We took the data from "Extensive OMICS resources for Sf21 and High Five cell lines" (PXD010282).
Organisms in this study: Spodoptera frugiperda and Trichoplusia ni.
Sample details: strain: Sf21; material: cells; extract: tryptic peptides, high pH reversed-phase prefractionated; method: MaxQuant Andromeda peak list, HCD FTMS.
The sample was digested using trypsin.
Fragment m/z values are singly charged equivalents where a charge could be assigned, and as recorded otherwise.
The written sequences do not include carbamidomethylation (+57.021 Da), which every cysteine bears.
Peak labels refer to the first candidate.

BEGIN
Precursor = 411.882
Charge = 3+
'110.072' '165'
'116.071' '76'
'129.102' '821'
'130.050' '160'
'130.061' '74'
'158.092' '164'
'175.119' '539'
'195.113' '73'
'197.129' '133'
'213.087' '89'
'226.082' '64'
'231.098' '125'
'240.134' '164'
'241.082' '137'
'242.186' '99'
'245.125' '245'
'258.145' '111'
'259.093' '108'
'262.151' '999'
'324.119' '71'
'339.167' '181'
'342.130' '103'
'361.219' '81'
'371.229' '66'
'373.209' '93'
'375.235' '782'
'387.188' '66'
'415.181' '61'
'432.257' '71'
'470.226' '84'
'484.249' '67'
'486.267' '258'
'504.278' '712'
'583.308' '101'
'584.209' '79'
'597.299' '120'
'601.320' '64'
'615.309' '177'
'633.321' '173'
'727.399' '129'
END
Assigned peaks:
* 175.119 = y1 +R
* 262.151 = y2 +S
* 375.235 = y3 +L
* 504.278 = y4 +E
* 633.321 = y5 +E
* 242.186 = b2 +LK
* 371.229 = b3 +E
* 601.320 = b5 +ET
* 158.092 = y1-NH3
* 245.125 = y2-NH3
* 486.267 = y4-H2O
* 615.309 = y5-H2O
* 583.308 = b5-H2O
* 213.087 = internal ET-H2O
* 231.098 = internal ET
* 240.134 = internal KE-H2O
* 241.082 = internal EE-H2O
* 258.145 = internal KE
* 259.093 = internal EE
* 387.188 = internal KEE
Proposed peptide: LKEETEELSR
Reliability: 0.95
Alternatives: n/a
Molecular formula: C51H88N14O21 | Calculated mass: 1232.6248 Da | Bond coverage: 7 of 9